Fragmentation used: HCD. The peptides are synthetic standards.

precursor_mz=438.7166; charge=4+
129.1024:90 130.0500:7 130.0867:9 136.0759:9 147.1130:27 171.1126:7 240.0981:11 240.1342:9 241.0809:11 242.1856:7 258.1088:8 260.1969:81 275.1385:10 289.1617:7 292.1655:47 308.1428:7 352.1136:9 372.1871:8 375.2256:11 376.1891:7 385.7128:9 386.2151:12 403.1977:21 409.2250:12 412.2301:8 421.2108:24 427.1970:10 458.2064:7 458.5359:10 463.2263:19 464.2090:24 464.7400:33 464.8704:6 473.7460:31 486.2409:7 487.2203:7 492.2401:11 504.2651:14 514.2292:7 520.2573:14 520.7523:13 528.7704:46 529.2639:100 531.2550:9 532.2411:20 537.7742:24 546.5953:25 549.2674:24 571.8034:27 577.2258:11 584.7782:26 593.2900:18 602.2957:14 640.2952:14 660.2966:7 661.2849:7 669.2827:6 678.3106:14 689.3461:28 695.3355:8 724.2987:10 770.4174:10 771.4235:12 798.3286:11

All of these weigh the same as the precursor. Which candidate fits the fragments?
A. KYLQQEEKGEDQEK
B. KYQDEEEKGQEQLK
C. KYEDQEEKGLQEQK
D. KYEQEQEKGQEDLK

Choice D (KYEQEQEKGQEDLK). Matched b and y ion counts: 2 for A, 3 for B, 3 for C and 14 for D.

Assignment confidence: 0.99
Annotation:
- 129.1024: y1-H2O
- 130.0867: y1-NH3
- 136.0759: immonium Y
- 147.1130: y1
- 240.0981: int. EQ-H2O
- 242.1856: y2-H2O
- 258.1088: int. EQ
- 260.1969: y2
- 275.1385: b4++
- 292.1655: b2
- 375.2256: y3
- 403.1977: b3-H2O
- 409.2250: y7++
- 421.2108: b3
- 464.7400: y8-H2O++
- 473.7460: y8++
- 504.2651: y4
- 528.7704: y9-H2O++
- 529.2639: y9-NH3++
- 531.2550: b4-H2O
- 532.2411: b4-NH3
- 537.7742: y9++
- 549.2674: b4
- 593.2900: y10-H2O++
- 602.2957: y10++
- 660.2966: b5-H2O
- 661.2849: b5-NH3
- 678.3106: b5
- 689.3461: y6